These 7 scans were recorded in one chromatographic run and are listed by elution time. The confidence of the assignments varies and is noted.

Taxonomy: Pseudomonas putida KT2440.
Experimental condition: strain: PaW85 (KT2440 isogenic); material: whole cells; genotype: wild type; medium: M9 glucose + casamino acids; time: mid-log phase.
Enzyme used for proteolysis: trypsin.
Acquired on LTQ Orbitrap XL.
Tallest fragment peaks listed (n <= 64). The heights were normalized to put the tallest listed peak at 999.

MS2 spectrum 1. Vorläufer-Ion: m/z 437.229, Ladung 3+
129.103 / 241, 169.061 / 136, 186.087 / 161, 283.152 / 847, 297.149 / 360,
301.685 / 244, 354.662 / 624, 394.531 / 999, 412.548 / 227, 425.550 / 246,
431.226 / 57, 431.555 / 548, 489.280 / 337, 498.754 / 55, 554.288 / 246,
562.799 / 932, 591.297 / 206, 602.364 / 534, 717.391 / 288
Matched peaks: y4 = 489.28 | y5 +L = 602.36 | y5^2 = 301.69 | y6 +D = 717.39 | y9^2 +NRH = 562.80 | b2 +GQ = 186.09 | b5^2 +NRH = 297.15 | b6^2 +D = 354.66 | y1-18 = 129.10 | y9-17^2 = 554.29 | b2-17 = 169.06 | p-18^3 = 431.23 | p-17^3 = 431.56
Best hit: GQNRHDLGREK, very likely, 90%
Modifications: none
Taxon: Pseudomonas putida
Order taken from the database: G1-Q2, N3-H5, G8-K11

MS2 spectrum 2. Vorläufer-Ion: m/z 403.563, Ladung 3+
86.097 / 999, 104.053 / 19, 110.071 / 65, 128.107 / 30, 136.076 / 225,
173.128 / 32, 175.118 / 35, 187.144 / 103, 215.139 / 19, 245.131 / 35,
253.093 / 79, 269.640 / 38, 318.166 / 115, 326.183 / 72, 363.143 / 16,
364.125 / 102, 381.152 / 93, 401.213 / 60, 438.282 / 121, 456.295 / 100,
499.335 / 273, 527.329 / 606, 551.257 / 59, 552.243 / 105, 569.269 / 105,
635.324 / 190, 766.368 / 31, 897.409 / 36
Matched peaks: y3 +HLG = 326.18 | y5 +QD = 569.27 | b4 = 456.30 | b5 +A = 527.33 | y5-18 = 551.26 | y5-17 = 552.24 | b4-18 = 438.28 | a5 = 499.34 | internal-DH = 253.09 | internal-QDH = 381.15 | L/I immonium = 86.10 | H immonium = 110.07
Best hit: RVLSAIQDHLG, very likely, 90%
Modifications: none
Taxon: Pseudomonas putida
Order taken from the database: R1-S4, Q7-D8, H9-G11
Probable co-eluting peptide: VTIMMPHPER [z=3] - y1 = 175.12 | y3 = 401.21 | y5 = 635.32 | y6 = 766.37 | y7 = 897.41

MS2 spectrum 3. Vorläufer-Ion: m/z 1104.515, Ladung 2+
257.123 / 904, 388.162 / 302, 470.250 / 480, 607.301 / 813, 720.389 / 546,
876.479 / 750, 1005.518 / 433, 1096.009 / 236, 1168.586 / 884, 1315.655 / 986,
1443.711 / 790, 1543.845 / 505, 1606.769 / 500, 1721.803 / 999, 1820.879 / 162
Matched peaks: y4 = 470.25 | y5 +H = 607.30 | y6 +I = 720.39 | y8 +GV = 876.48 | y9 +E = 1005.52 | y10 +Y = 1168.59 | y11 +F = 1315.66 | y12 +Q = 1443.71 | y13 +Y = 1606.77 | y14 +D = 1721.80 | y15 +V = 1820.88 | b3 +AGQ = 257.12 | b4 +M = 388.16 | p-17^2 = 1096.01
Best hit: AGQMVDYQFYEGVIHSHAR, near certain, 99%
Modifications: none
Taxon: Pseudomonas putida
Order taken from the database: A1-Q3, G12-V13, S16-R19

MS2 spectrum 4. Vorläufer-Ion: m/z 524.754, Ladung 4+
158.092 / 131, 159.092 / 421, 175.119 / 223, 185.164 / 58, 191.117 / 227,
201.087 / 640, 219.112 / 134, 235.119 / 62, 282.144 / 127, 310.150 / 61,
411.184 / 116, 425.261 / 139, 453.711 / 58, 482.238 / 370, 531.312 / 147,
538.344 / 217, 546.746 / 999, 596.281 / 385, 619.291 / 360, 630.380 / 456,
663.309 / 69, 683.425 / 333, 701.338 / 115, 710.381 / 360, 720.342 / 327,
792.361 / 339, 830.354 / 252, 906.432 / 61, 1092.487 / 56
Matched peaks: y1 +R = 175.12 | y4 +GYS = 482.24 | y5 +H = 619.29 | y5^2 = 310.15 | y6 +T = 720.34 | y7 +W = 906.43 | y7^2 = 453.71 | y9 +GE = 1092.49 | y9^2 = 546.75 | y10^2 +V = 596.28 | b7 = 663.31 | b8 +E = 792.36 | a2 = 158.09 | internal-AE = 201.09 | internal-PH = 235.12 | W immonium = 159.09
Best hit: NAPHTAAELVGEWTHGYSR, near certain, 99%
Modifications: none
Taxon: Pseudomonas putida
Order taken from the database: N1-A7, G11-E12, G16-S18

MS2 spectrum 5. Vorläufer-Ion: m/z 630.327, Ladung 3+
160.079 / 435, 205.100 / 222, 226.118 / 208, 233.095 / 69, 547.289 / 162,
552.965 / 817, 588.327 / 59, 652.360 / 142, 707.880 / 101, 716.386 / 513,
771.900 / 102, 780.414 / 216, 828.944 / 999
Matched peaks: y10^2 = 588.33 | y11^2 +Q = 652.36 | y12^2 +Q = 716.39 | y13^2 +Q = 780.41 | y14^2 +P = 828.94 | y14^3 = 552.97 | b2 +MT = 233.10 | y12-17^2 = 707.88 | y13-17^2 = 771.90 | a2 = 205.10 | internal-PQ = 226.12
Best hit: MTPQQQLELEAAAFRR, very likely, 90%
Modifications: none
Taxon: Pseudomonas putida
Order taken from the database: M1-T2, L7-R16

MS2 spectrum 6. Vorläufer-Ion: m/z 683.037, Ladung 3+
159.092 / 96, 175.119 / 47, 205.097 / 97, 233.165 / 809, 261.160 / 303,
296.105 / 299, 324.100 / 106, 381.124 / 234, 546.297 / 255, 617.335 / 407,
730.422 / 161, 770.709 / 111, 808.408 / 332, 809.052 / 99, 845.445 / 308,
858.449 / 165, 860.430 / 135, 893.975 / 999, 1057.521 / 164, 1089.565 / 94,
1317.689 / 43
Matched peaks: y1 +R = 175.12 | y5 = 546.30 | y6 +A = 617.34 | y7 +L = 730.42 | y8 +D = 845.45 | y17^2 = 858.45 | y18^2 +A = 893.98 | b2 +FL = 261.16 | b11 = 1089.57 | b13 +LD = 1317.69 | a2 = 233.17
Best hit: FLAGGDRTSLALDLANLSGR, very likely, 90%
Modifications: none
Taxon: Pseudomonas putida
Order taken from the database: F1-L2, G4-A11, N16-G19

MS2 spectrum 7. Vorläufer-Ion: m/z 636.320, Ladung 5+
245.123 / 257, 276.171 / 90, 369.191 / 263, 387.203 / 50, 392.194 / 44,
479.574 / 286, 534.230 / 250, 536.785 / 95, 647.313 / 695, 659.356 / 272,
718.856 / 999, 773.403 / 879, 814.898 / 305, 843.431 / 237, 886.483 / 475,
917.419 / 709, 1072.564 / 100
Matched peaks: y9 = 917.42 | y13^2 = 718.86 | y13^3 = 479.57 | b4 = 534.23 | b5 +I = 647.31 | b7 +PV = 843.43 | b14^2 = 814.90 | internal-FK = 276.17 | internal-PFF = 392.19
Best hit: DRFDIPVKDADLENLPFFKPEEGSAEAK, toss-up, 60%
Probable co-eluting peptide: LSWLNGQWLR [z=2] - b3 = 387.20 | y6 = 773.40 | y7 = 886.48 | y8 = 1072.56